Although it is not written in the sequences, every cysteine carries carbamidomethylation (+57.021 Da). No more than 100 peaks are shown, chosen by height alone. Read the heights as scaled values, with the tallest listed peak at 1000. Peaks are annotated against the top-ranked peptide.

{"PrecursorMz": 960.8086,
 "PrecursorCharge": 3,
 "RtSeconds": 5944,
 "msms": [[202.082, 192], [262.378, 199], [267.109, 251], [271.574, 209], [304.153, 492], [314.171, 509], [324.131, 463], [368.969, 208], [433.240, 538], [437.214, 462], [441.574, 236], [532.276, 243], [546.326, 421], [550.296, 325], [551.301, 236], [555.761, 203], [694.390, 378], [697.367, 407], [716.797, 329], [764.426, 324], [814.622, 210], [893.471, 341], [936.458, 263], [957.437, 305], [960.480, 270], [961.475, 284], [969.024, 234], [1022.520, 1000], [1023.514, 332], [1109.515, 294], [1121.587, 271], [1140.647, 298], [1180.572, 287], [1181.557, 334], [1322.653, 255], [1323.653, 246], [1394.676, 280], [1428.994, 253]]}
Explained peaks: y9 at 1022.520; y4 at 433.240; b3 at 324.131; b4 at 437.214; y5 at 546.326; b6 at 697.367; y8 at 893.471; b5 at 550.296; y7 at 764.426; b8 at 957.437; y10 at 1121.587; y12 at 1322.653; b2 at 267.109; y12 M+1 at 1323.653; b5 M+1 at 551.301; internal-SN at 202.082
Matches:
1) EHGLIFMETSAK(+42.01)TASNVEEAFINTAK: 0.99
PTMs: acetylation on K12
Mass error: +1.0 ppm
Bonds covered: 13 of 25
Protein's organism: Homo sapiens
Stretches of unproven order: E1-H2, M7-E8, T9-A14, S15-N16, A20-F21, N23-K26

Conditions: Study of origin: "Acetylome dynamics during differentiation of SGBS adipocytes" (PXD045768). In terms of species, the sample is from Homo sapiens. The sample: strain: SGBS; material: differentiating adipocytes (cells); treatment: adipogenic differentiation; extract: acetyl-lysine immunoaffinity enriched peptides. Digestion was done with trypsin. Which instrument? Q Exactive HF.